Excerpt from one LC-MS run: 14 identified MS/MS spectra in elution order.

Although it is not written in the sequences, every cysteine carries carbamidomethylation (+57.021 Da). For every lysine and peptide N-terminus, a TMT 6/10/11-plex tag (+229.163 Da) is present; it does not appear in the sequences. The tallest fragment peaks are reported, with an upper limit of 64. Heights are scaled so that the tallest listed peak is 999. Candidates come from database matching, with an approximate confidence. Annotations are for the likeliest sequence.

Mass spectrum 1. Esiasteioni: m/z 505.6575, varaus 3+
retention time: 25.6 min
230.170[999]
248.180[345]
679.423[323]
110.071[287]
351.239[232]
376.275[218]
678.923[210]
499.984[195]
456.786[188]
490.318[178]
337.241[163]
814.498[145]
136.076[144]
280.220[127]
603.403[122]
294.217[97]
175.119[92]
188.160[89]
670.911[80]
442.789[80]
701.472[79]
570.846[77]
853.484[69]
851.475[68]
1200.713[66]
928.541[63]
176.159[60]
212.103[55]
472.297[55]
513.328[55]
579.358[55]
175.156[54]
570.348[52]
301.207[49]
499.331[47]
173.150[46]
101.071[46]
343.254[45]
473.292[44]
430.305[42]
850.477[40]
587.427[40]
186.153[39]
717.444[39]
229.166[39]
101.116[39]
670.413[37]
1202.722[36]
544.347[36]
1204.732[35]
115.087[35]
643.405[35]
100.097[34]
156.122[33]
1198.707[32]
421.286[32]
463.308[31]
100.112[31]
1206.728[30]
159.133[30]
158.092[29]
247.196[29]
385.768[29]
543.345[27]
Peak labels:
  376.275 y1 +K
  490.318 y2 +N
  603.403 y3 +L
  717.444 y4 +N
  814.498 y5 +P
  928.541 y6 +N
  587.427 b1 +K
  294.217 b1(2+)
  701.472 b2 +N
  351.239 b2(2+)
  456.786 b4(2+) +PN
  513.328 b5(2+) +L
  570.348 b6(2+) +N
  473.292 y2-NH3
  499.984 p-NH3(3+)
  230.170 cleaved tag
First choice: KNPNLNK (near certain, 99%)
Modified residues: only the fixed ones
Precursor mass error: -2.8 ppm
Source protein: 26S proteasome non-ATPase regulatory subunit 8 (PSMD8, I3J8C4)

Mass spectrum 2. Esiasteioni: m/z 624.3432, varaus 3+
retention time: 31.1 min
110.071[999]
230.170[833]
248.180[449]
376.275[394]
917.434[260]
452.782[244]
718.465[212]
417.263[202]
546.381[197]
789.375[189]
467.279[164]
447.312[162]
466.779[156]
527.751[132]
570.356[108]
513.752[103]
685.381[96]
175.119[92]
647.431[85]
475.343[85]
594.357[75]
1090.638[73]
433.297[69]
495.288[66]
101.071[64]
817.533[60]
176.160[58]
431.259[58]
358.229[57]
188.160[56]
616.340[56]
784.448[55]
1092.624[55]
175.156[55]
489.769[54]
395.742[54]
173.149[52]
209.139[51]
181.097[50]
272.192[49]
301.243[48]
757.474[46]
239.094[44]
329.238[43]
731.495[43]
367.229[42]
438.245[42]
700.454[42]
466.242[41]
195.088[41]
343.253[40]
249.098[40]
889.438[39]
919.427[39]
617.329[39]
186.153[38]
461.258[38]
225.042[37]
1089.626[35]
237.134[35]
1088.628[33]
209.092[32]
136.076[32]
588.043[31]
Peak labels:
  376.275 y1 +K
  447.312 y2 +A
  546.381 y3 +V
  647.431 y4 +T
  718.465 y5 +A
  817.533 y6 +V
  358.229 b1 +Q
  617.329 b4 +MGA
  789.375 b6 +GD
  917.434 b7 +Q
  527.751 b8(2+) +H
  700.454 y5-H2O
  889.438 a7
  101.071 immonium Q
  110.071 immonium H
  230.170 cleaved tag
First choice: QMGAGDQHVATVAK (near certain, 99%)
Modified residues: only the fixed ones
Precursor mass error: -3.1 ppm
Source protein: GTPase IMAP family member 4 (LOC102076869, I3JS96)

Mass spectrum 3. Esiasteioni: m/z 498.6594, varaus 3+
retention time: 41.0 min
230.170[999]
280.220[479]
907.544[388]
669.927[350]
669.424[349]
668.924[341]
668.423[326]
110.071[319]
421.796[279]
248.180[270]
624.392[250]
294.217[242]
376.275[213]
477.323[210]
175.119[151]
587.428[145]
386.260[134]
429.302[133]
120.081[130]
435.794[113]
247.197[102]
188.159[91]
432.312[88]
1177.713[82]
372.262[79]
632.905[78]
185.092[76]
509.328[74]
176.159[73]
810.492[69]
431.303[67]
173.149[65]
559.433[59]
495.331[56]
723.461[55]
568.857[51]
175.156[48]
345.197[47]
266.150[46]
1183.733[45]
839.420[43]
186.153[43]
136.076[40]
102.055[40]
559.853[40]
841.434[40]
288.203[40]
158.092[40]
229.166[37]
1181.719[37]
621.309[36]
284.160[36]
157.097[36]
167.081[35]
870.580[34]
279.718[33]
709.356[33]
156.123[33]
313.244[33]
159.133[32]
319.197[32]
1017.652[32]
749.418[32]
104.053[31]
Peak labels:
  376.275 y1 +K
  477.323 y2 +T
  624.392 y3 +F
  723.461 y4 +V
  810.492 y5 +S
  907.544 y6 +P
  587.428 b1 +K
  294.217 b1(2+)
  386.260 b3(2+) +PS
  870.580 b4 +V
  435.794 b4(2+)
  1017.652 b5 +F
  509.328 b5(2+)
  559.853 b6(2+) +T
  559.433 a1
  266.150 int. PSV-H2O
  284.160 int. PSV
  120.081 immonium F
  230.170 cleaved tag
First choice: KPSVFTK (near certain, 99%)
Modified residues: only the fixed ones
Precursor mass error: -1.5 ppm
Source protein: pancreatic elastase II (ela2, A0A669DNI8)

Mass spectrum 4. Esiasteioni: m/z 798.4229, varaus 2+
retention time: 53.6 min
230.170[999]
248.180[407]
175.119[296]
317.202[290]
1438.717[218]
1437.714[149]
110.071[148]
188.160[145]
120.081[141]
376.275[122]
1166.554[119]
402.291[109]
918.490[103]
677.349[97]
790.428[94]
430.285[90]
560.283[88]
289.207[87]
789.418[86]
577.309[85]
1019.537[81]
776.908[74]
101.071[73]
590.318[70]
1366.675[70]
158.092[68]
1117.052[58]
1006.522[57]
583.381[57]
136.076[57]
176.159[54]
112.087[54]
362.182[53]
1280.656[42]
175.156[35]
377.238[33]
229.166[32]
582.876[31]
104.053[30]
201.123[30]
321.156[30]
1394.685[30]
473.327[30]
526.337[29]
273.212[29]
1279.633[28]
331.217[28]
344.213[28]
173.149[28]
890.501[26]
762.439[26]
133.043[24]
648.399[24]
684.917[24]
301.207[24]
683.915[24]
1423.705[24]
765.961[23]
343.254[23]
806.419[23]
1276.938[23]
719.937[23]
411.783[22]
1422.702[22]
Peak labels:
  175.119 y1 +R
  577.309 y5
  806.419 y7 +QT
  1006.522 y9 +SL
  1166.554 y10 +C
  1279.633 y11 +I
  317.202 b1 +S
  430.285 b2 +I
  590.318 b3 +C
  677.349 b4 +S
  790.428 b5 +L
  918.490 b6 +Q
  1019.537 b7 +T
  158.092 y1-NH3
  362.182 y3-NH3
  560.283 y5-NH3
  289.207 a1
  402.291 a2
  762.439 a5
  890.501 a6
  789.418 p-H2O(2+)
  101.071 immonium Q
  112.087 immonium R-NH3
  120.081 immonium F
  133.043 immonium C(cam)
  230.170 cleaved tag
First choice: SICSLQTPTGFR (near certain, 99%)
Modified residues: only the fixed ones
Precursor mass error: -1.7 ppm

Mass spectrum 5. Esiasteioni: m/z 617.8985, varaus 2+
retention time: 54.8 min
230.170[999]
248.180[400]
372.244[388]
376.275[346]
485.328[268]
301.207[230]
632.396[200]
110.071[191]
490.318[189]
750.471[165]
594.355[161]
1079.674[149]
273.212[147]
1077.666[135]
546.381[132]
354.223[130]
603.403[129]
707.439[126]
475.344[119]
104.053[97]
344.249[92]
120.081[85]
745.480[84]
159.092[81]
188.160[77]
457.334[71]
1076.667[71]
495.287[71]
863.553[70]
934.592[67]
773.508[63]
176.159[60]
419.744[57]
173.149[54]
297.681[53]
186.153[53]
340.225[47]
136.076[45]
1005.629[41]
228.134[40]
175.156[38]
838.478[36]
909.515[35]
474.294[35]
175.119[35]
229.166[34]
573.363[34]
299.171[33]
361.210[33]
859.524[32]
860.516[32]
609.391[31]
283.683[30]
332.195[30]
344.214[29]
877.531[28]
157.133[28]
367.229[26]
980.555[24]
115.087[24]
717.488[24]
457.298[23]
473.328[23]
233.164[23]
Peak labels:
  376.275 y1 +K
  490.318 y2 +N
  603.403 y3 +I
  750.471 y4 +F
  863.553 y5 +I
  934.592 y6 +A
  301.207 b1 +A
  372.244 b2 +A
  485.328 b3 +I
  632.396 b4 +F
  745.480 b5 +I
  859.524 b6 +N
  367.229 y4-NH3(2+)
  273.212 a1
  344.249 a2
  457.334 a3
  717.488 a5
  609.391 p-NH3(2+)
  332.195 int. AIF
  120.081 immonium F
  230.170 cleaved tag
First choice: AAIFINK (very likely, 95%)
Modified residues: only the fixed ones
Precursor mass error: -2.1 ppm

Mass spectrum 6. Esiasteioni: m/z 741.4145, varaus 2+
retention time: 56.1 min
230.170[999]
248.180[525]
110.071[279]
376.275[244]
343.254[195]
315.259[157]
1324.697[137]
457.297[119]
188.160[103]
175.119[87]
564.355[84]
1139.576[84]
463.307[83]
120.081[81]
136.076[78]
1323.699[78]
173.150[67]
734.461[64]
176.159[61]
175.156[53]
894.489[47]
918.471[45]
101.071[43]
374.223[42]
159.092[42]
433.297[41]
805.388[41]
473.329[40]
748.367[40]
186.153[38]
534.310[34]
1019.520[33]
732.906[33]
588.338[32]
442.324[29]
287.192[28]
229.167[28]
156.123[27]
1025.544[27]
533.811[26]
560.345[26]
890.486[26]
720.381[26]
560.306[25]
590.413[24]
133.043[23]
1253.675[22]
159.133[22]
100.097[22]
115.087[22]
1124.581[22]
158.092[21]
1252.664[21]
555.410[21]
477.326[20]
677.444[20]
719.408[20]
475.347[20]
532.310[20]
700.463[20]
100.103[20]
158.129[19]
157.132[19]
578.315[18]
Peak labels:
  376.275 y1 +K
  463.307 y2 +S
  564.355 y3 +T
  677.444 y4 +L
  734.461 y5 +G
  894.489 y6 +C
  1139.576 y8 +NM
  343.254 b1 +I
  457.297 b2 +N
  588.338 b3 +M
  748.367 b4 +C
  805.388 b5 +G
  918.471 b6 +L
  1019.520 b7 +T
  315.259 a1
  560.345 a3
  732.906 p-NH3(2+)
  133.043 immonium C(cam)
  230.170 cleaved tag
First choice: INMCGLTSK (near certain, 99%)
Modified residues: only the fixed ones
Precursor mass error: -0.2 ppm
Source protein: Aspartate aminotransferase (GOT1, I3IUQ2)

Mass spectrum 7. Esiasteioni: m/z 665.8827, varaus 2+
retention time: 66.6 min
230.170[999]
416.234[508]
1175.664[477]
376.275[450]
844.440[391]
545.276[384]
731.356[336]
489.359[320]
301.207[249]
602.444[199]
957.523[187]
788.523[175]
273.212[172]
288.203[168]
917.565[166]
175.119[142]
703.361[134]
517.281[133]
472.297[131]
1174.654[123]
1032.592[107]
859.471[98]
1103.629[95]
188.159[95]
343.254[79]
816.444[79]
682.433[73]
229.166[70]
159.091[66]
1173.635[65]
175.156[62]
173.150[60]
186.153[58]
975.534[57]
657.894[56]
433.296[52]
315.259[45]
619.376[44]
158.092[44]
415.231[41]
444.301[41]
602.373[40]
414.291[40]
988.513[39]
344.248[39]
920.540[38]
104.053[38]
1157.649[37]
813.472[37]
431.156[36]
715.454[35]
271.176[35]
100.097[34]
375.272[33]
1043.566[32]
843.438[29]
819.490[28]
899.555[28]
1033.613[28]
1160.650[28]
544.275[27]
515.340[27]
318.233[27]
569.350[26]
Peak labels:
  175.119 y1 +R
  288.203 y2 +L
  859.471 y7
  988.513 y8 +E
  343.254 b1 +L
  472.297 b2 +E
  569.350 b3 +P
  682.433 b4 +I
  813.472 b5 +M
  1043.566 b7 +TE
  158.092 y1-NH3
  271.176 y2-NH3
  315.259 a1
  444.301 a2
  104.053 immonium M
  230.170 cleaved tag
First choice: LEPIMTELR (very likely, 90%)
Modified residues: only the fixed ones
Precursor mass error: -1.6 ppm

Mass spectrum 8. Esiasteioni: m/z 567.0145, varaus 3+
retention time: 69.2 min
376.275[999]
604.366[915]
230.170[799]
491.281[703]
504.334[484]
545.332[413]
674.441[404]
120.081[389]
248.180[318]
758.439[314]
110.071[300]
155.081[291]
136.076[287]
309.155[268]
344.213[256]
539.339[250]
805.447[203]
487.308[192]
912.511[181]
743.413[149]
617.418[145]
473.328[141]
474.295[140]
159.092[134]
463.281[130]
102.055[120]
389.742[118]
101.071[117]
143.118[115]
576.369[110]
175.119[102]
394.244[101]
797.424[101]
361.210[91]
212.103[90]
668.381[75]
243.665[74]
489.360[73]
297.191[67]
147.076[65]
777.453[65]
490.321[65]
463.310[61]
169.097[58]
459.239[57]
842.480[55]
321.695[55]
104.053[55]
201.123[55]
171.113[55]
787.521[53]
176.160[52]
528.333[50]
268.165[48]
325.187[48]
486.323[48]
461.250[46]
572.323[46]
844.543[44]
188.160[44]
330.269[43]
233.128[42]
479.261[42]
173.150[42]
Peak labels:
  376.275 y1 +K
  504.334 y2 +Q
  617.418 y3 +L
  674.441 y4 +G
  787.521 y5 +L
  844.543 y6 +G
  344.213 b1 +N
  491.281 b2 +F
  604.366 b3 +I
  758.439 b5 +PG
  912.511 b7 +PG
  486.323 y2-H2O
  487.308 y2-NH3
  463.281 a2
  576.369 a3
  143.118 int. GL-CO
  155.081 int. PG
  171.113 int. GL
  212.103 int. GPG
  268.165 int. IPG
  309.155 int. PGPG
  325.187 int. GPGL
  479.261 int. PGPGLG
  101.071 immonium Q
  120.081 immonium F
  230.170 cleaved tag
First choice: NFIPGPGLGLQK (near certain, 99%)
Modified residues: only the fixed ones
Precursor mass error: -1.0 ppm

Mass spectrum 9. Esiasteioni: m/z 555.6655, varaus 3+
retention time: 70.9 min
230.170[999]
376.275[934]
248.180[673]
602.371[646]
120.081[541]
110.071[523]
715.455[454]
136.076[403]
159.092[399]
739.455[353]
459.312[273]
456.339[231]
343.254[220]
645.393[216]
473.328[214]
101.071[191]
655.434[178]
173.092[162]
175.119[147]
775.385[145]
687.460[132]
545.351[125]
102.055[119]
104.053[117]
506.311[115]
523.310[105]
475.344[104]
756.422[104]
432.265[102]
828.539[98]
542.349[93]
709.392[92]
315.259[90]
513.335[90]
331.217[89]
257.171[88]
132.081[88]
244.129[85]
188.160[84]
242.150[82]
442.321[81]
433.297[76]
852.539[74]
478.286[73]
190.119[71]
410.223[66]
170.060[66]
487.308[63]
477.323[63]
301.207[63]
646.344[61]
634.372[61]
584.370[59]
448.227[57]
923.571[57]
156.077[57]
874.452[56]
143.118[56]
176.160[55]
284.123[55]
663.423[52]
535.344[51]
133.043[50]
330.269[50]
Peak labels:
  376.275 y1 +K
  523.310 y2 +M[Oxidation]
  709.392 y3 +W
  331.217 b1 +T
  432.265 b2 +T
  545.351 b3 +I
  602.371 b4 +G
  715.455 b5 +I
  828.539 b6 +I
  459.312 y2-CH4SO
  645.393 y3-CH4SO
  687.460 a5
  101.071 immonium Q
  104.053 immonium M
  159.092 immonium W
  230.170 cleaved tag
First choice: TTIGIIQWM[Oxidation]K (near certain, 99%)
Modified residues: oxidation on M9
Precursor mass error: +0.6 ppm
Source protein: Protein disulfide-isomerase (pdia2, A0A669BXF7)

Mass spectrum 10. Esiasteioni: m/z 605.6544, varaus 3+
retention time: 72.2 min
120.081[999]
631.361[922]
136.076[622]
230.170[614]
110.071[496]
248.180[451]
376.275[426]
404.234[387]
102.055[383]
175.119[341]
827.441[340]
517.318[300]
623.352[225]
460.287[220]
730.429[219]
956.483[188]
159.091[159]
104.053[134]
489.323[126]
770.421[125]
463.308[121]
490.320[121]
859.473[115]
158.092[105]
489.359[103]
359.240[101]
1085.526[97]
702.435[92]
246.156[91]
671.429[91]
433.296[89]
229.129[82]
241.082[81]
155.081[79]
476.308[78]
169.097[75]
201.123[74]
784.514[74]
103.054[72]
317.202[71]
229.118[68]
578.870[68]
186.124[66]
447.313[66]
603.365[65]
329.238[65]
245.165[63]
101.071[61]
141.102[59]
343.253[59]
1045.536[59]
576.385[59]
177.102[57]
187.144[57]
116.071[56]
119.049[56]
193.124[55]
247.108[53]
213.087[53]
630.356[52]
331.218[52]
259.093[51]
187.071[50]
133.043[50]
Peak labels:
  175.119 y1 +R
  246.156 y2 +A
  359.240 y3 +L
  460.287 y4 +T
  623.352 y5 +Y
  770.421 y6 +F
  827.441 y7 +G
  956.483 y8 +E
  1085.526 y9 +E
  317.202 b1 +S
  404.234 b2 +S
  517.318 b3 +I
  631.361 b4 +N
  730.429 b5 +V
  859.473 b6 +E
  1045.536 b8 +EG
  158.092 y1-NH3
  229.129 y2-NH3
  489.323 a3
  603.365 a4
  702.435 a5
  187.071 int. EG
  201.123 int. SI
  229.118 int. VE
  241.082 int. EE-H2O
  259.093 int. EE
  102.055 immonium E
  120.081 immonium F
  136.076 immonium Y
  230.170 cleaved tag
First choice: SSINVEEGFYTLAR (near certain, 99%)
Modified residues: only the fixed ones
Precursor mass error: +0.0 ppm
Source protein: small monomeric GTPase (LOC100692392, I3J5G6)

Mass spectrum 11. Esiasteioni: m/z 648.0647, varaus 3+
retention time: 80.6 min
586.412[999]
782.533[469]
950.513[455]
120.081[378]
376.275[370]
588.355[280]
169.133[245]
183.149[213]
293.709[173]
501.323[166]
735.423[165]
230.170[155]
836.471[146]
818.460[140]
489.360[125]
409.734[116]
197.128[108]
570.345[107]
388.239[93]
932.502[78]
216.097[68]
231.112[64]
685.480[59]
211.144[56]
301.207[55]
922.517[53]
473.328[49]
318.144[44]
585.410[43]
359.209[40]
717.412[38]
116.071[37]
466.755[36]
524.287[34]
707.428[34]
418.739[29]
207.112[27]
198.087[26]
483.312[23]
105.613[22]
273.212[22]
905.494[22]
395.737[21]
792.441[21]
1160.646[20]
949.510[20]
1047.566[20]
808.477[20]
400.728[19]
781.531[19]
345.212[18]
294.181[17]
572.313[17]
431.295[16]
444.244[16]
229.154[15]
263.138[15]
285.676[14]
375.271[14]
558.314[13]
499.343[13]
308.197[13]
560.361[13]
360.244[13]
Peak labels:
  376.275 y1 +K
  489.360 y2 +L
  586.412 y3 +P
  293.709 y3(2+)
  685.480 y4 +V
  782.533 y5 +P
  301.207 b1 +A
  388.239 b2 +S
  501.323 b3 +I
  588.355 b4 +S
  735.423 b5 +F
  836.471 b6 +T
  950.513 b7 +N
  1047.566 b8 +P
  1160.646 b9 +L
  483.312 b3-H2O
  570.345 b4-H2O
  717.412 b5-H2O
  818.460 b6-H2O
  932.502 b7-H2O
  273.212 a1
  360.244 a2
  473.328 a3
  560.361 a4
  707.428 a5
  808.477 a6
  922.517 a7
  169.133 int. PV-CO
  183.149 int. PL-CO
  197.128 int. PV
  198.087 int. TN-H2O
  211.144 int. PL
  216.097 int. TN
  294.181 int. PVP
  308.197 int. PLP
  120.081 immonium F
  230.170 cleaved tag
First choice: ASISFTNPLPVPLK (near certain, 99%)
Modified residues: only the fixed ones
Precursor mass error: +0.9 ppm

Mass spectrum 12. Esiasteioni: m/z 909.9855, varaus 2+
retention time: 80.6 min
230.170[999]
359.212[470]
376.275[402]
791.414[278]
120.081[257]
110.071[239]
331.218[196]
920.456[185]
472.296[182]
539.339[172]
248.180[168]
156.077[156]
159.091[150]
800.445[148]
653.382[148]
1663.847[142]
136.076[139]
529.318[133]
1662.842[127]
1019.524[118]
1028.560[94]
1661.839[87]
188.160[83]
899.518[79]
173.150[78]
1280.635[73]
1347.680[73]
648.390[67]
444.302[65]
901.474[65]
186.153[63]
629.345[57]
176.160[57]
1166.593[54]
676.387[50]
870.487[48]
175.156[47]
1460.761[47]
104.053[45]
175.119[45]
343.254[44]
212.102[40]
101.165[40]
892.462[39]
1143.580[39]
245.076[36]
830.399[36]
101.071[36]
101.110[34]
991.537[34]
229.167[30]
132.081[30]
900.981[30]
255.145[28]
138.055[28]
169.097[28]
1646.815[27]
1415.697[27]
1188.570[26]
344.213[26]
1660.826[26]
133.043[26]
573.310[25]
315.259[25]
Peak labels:
  376.275 y1 +K
  539.339 y2 +Y
  653.382 y3 +N
  800.445 y4 +F
  899.518 y5 +V
  1028.560 y6 +E
  1143.580 y7 +D
  1347.680 y9 +GF
  1460.761 y10 +L
  359.212 b1 +E
  472.296 b2 +L
  529.318 b3 +G
  676.387 b4 +F
  791.414 b5 +D
  920.456 b6 +E
  1019.524 b7 +V
  1166.593 b8 +F
  1280.635 b9 +N
  331.218 a1
  444.302 a2
  648.390 a4
  892.462 a6
  900.981 p-H2O(2+)
  901.474 p-NH3(2+)
  245.076 int. DE
  120.081 immonium F
  136.076 immonium Y
  230.170 cleaved tag
First choice: ELGFDEVFNYK (near certain, 99%)
Modified residues: only the fixed ones
Precursor mass error: -2.3 ppm

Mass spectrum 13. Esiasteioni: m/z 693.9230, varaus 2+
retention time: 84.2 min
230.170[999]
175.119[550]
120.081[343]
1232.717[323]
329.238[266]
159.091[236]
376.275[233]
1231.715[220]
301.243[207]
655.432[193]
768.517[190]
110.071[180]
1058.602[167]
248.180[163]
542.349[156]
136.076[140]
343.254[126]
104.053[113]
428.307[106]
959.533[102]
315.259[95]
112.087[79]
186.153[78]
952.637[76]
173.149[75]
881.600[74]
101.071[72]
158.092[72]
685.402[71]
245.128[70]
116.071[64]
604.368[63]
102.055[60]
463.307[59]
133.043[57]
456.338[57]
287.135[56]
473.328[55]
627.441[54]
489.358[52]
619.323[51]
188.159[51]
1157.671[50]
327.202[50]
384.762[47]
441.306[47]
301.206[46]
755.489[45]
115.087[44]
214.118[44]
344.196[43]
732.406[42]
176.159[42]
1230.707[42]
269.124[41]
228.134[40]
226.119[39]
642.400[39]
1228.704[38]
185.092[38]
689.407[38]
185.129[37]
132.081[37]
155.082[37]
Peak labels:
  175.119 y1 +R
  619.323 y5
  732.406 y6 +I
  959.533 y8 +NL
  1058.602 y9 +V
  329.238 b1 +V
  428.307 b2 +V
  542.349 b3 +N
  655.432 b4 +L
  768.517 b5 +I
  881.600 b6 +I
  952.637 b7 +A
  158.092 y1-NH3
  287.135 y2-NH3
  301.243 a1
  627.441 a4
  685.402 p-NH3(2+)
  327.202 int. VNL
  102.055 immonium E
  104.053 immonium M
  112.087 immonium R-NH3
  230.170 cleaved tag
First choice: VVNLIIAMER (near certain, 99%)
Modified residues: only the fixed ones
Precursor mass error: +3.4 ppm
Source protein: Interleukin-1 (IL-1beta, A0AA49XAE8)

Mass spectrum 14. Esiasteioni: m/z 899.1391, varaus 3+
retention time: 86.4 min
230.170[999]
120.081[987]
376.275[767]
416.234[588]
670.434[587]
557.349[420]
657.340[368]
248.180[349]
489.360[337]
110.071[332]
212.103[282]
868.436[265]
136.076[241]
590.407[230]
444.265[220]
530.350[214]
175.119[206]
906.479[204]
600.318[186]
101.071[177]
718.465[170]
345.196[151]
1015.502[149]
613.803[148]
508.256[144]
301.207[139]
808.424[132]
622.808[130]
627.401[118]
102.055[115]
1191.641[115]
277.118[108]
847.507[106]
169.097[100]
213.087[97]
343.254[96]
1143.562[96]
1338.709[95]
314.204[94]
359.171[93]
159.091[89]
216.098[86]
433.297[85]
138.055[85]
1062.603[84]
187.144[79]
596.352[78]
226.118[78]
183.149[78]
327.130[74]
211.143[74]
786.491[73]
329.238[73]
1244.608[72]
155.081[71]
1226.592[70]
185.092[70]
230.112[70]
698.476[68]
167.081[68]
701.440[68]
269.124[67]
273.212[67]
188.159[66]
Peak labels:
  376.275 y1 +K
  489.360 y2 +L
  590.407 y3 +T
  718.465 y4 +Q
  847.507 y5 +E
  1062.603 y7 +NT
  1191.641 y8 +E
  1338.709 y9 +F
  301.207 b1 +A
  416.234 b2 +D
  600.318 b4 +PS
  657.340 b5 +G
  868.436 b7 +PN
  1015.502 b8 +F
  1143.562 b9 +Q
  1244.608 b10 +T
  701.440 y4-NH3
  1226.592 b10-H2O
  273.212 a1
  155.081 int. GP
  167.081 int. PS-H2O
  185.092 int. PS
  212.103 int. PN
  213.087 int. DP
  216.098 int. NT
  230.112 int. QT
  269.124 int. GPN
  277.118 int. FE
  359.171 int. PNF
  101.071 immonium Q
  102.055 immonium E
  120.081 immonium F
  230.170 cleaved tag
First choice: ADPSGPNFQTLFENTEQTLK (near certain, 99%)
Modified residues: only the fixed ones
Precursor mass error: +1.8 ppm
Source protein: Vacuolar protein sorting 13 homolog C (VPS13C, I3J5B0)

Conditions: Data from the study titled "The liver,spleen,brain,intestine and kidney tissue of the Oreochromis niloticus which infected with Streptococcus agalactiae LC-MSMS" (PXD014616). The specimen is from Oreochromis niloticus niloticus. Nile tilapia were infected with a virulent Streptococcus agalactiae strain (HN016) or its attenuated passage-derived strain (YM001), alongside uninfected controls, to study how the pathogen causes acute meningitis. Host tissues were analysed by TMT-labelled quantitative proteomics with high-pH peptide fractionation. Protein digestion was performed with trypsin. For these measurements the instrument was Q Exactive and fragmentation was done by HCD.